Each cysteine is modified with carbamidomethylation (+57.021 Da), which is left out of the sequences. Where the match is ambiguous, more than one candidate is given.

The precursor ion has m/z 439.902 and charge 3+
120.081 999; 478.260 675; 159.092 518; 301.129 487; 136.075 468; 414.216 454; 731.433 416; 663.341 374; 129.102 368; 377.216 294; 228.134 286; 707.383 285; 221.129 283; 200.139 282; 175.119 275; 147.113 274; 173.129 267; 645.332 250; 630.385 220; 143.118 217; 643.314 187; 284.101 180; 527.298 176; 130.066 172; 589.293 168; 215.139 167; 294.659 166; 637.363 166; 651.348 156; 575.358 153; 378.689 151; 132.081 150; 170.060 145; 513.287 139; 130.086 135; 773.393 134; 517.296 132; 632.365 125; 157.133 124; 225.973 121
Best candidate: WNLLQGQTTTR, 99%
Calculated monoisotopic mass: 1316.6837 Da
Explained intensity: 39%
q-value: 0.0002
Observed mass: 1316.684 Da
Residues whose order the peaks leave open: W1-N2, G6-Q7
Ions assigned: 175.119 -> y1, 377.216 -> y3, 478.260 -> y4, 663.341 -> y6, 301.129 -> b2, 414.216 -> b3, 527.298 -> b4, 589.293 -> y5-17, 294.659 -> y5-18^2, 645.332 -> y6-18, 773.393 -> y7-18, 284.101 -> b2-17, 159.092 -> Imm-W

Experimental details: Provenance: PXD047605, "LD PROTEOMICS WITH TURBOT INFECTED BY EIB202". organism=Scophthalmus maximus. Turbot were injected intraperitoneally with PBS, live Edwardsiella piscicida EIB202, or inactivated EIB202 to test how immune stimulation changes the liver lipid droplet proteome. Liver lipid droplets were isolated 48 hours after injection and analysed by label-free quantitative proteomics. The sample: material: liver lipid droplets; time: 48 hours post-injection; treatment: PBS injection (control). Digestion: trypsin. Instrument: Q Exactive HF, HCD.